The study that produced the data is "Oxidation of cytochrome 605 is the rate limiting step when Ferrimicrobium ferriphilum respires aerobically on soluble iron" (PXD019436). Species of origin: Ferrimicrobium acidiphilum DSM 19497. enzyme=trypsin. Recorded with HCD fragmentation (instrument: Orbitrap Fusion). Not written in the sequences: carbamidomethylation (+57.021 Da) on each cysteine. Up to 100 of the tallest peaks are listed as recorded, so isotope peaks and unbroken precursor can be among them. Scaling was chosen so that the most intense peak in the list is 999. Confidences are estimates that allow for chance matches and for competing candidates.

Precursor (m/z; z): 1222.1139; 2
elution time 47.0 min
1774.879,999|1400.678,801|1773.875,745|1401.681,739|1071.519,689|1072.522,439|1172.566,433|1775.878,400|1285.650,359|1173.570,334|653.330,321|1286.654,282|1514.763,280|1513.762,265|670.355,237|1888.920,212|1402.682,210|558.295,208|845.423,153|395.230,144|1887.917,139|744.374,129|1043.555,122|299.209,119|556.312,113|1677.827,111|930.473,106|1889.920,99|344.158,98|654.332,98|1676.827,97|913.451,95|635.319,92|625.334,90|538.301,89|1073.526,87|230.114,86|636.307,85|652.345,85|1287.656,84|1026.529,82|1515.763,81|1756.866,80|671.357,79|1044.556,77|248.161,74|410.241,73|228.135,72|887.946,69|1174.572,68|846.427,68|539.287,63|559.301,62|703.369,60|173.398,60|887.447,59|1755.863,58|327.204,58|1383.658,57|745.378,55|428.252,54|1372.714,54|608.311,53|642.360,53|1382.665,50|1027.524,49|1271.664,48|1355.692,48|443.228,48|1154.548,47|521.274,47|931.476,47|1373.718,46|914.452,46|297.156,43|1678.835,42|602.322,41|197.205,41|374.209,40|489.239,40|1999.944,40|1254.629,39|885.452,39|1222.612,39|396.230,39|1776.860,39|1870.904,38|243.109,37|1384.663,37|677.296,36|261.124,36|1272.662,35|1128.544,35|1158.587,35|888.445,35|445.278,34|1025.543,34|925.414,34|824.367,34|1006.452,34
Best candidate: LGGVTQNPYLN[+0.9840]LTPETWYFTK
Chance of being right: 99%
Modified residues: deamidation on N11
Formula: C115H167N25O34
Error: +1.0 ppm
Share of listed intensity explained: 94%
Cleavages seen: 16 of 20
Protein match: Periplasmic oligopeptide-binding protein (oppA, A0A0D8FXN5)
Protein positions: 606-626
Species: Ferrimicrobium acidiphilum
Precursor neutral mass: 2442.213 Da
Order not shown by the fragments: L1-G3, P14-E15, T20-K21
Assignments: 248.161: y2; 395.230: y3; 558.295: y4; 744.374: y5; 845.423: y6; 1071.519: y8; 1172.566: y9; 1285.650: y10; 1400.678: y11; 1513.762: y12; 1676.827: y13; 1773.875: y14; 887.447: y14^2; 1887.917: y15; 228.135: b3; 327.204: b4; 428.252: b5; 556.312: b6; 670.355: b7; 930.473: b9; 1043.555: b10; 1158.587: b11; 1271.664: b12; 1372.714: b13; 1154.548: y9-H2O; 1382.665: y11-H2O; 1383.658: y11-NH3; 1755.863: y14-H2O; 1756.866: y14-NH3; 1870.904: y15-NH3; 1128.544: y19-NH3^2; 410.241: b5-H2O; 538.301: b6-H2O; 539.287: b6-NH3; 652.345: b7-H2O; 653.330: b7-NH3; 913.451: b9-NH3; 1025.543: b10-H2O; 1026.529: b10-NH3; 1355.692: b13-NH3; 299.209: a4; 642.360: a7; 230.114: int(TQ); 243.109: int(QN); 261.124: int(PY); 344.158: int(TQN); 374.209: int(PYL); 443.228: int(VTQN); 489.239: int(PYLN[+0.9840]); 602.322: int(PYLN[+0.9840]L); 677.296: int(PETWY); 703.369: int(PYLN[+0.9840]LT); 824.367: int(PETWYF); 396.230: y3 isotope; 559.301: y4 isotope; 654.332: b7-NH3 isotope; 671.357: b7 isotope; 745.378: y5 isotope; 846.427: y6 isotope; 887.946: y14^2 isotope; 888.445: y14^2 2nd isotope; 914.452: b9-NH3 isotope; 931.476: b9 isotope; 1027.524: b10-NH3 isotope; 1044.556: b10 isotope; 1072.522: y8 isotope; 1073.526: y8 2nd isotope; 1173.570: y9 isotope; 1174.572: y9 2nd isotope; 1272.662: b12 isotope; 1286.654: y10 isotope; 1287.656: y10 2nd isotope; 1373.718: b13 isotope; 1384.663: y11-NH3 isotope; 1401.681: y11 isotope; 1402.682: y11 2nd isotope; 1514.763: y12 isotope; 1515.763: y12 2nd isotope; 1677.827: y13 isotope; 1678.835: y13 2nd isotope; 1774.879: y14 isotope; 1775.878: y14 2nd isotope; 1888.920: y15 isotope; 1889.920: y15 2nd isotope